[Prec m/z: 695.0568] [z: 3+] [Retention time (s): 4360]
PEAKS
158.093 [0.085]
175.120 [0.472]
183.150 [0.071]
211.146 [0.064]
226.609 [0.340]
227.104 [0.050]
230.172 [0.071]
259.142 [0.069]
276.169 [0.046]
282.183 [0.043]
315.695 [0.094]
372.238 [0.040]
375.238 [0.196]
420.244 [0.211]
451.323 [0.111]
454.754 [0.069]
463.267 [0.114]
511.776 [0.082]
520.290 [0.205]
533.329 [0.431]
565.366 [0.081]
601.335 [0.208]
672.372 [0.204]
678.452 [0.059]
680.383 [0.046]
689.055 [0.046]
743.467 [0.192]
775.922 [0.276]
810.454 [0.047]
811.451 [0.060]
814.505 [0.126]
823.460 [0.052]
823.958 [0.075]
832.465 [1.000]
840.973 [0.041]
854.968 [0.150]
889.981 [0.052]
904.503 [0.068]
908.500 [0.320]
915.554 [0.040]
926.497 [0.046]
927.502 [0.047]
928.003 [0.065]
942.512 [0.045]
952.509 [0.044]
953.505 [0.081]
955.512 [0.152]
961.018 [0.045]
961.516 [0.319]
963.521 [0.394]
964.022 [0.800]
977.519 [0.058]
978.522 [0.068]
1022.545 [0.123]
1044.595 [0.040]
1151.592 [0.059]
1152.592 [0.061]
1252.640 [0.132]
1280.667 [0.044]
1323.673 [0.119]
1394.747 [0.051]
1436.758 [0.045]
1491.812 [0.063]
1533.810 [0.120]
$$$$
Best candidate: [TMTpro]-DLPLATENPRAPEVTR (confidence 99%)
PTMs: a TMTpro tag on the N-terminus
Theoretical neutral mass: 2082.1394 Da
Intensity explained: 63%
Bond coverage: 12 of 15
Protein match: Phosphatidylinositol 3,4,5-trisphosphate 5-phosphatase 1 (Inpp5d, Q9ES52)
Location: 145-160
Protein's organism: Mus musculus
Observed mass: 2082.149 Da
Stretches of unproven order: P3-L4, P9-R10, P12-E13
Marked peaks: y1-NH3 (158.093) | y1 (175.120) | int LP-CO (183.150) | int LP (211.146) | int PE (227.104) | y2-NH3 (259.142) | y2 (276.169) | int PLA (282.183) | y3 (375.238) | b1 (420.244) | y8-NH3++ (454.754) | y8++ (463.267) | y9-NH3++ (511.776) | y9++ (520.290) | b2 (533.329) | y5 (601.335) | y6 (672.372) | prec-H2O+++ (689.055) | b4 (743.467) | y14++ (775.922) | y7-NH3 (811.451) | b5 (814.505) | y15-H2O++ (823.460) | y15-NH3++ (823.958) | y15++ (832.465) | b13++ (854.968) | b14++ (904.503) | y8-NH3 (908.500) | b6 (915.554) | y9-NH3 (1022.545) | b7 (1044.595) | y10-NH3 (1151.592) | y10-NH3 isotope (1152.592) | y11-NH3 (1252.640) | y12-NH3 (1323.673) | y13-NH3 (1436.758) | y14-NH3 (1533.810)

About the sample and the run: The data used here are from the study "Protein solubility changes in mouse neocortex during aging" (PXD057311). The sample was sourced from Mus musculus. Conditions of this sample: run type: fraction series; material: neocortex; fraction: basic pH fraction 54. Enzymatic digestion was performed using trypsin. For these measurements the instrument was Orbitrap Exploris 480 and fragmentation was done by HCD.